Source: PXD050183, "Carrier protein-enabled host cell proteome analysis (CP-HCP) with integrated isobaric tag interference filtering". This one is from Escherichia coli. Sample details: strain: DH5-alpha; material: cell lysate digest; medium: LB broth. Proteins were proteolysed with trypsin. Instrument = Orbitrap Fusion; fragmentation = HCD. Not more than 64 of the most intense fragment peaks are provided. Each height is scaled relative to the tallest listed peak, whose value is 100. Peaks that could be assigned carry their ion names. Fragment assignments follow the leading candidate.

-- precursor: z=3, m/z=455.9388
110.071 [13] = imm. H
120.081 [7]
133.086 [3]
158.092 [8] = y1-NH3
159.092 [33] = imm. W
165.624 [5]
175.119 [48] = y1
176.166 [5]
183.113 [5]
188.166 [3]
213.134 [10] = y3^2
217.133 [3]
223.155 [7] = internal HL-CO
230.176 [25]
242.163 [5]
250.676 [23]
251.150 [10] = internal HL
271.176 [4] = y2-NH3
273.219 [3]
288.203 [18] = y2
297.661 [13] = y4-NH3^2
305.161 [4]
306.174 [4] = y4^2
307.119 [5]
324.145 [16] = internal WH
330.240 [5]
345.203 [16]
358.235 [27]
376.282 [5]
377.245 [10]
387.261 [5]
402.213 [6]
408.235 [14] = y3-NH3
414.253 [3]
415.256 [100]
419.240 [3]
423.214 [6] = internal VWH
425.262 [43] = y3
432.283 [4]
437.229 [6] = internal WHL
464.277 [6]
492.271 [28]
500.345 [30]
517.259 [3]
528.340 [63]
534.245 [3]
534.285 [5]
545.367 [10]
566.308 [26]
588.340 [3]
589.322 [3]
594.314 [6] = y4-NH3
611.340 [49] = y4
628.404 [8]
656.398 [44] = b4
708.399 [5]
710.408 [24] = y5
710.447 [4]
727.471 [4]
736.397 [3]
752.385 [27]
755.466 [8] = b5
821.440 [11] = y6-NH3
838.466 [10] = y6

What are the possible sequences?
1) [+229.1629]-QGIQVWHLR (0.99)

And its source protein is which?
Outer membrane protein Slp (slp, P37194), residues 139 to 147.

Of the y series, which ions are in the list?
y1, y2, y3, y4, y5 and y6.

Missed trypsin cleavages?
Zero.

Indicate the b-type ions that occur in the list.
b4 and b5.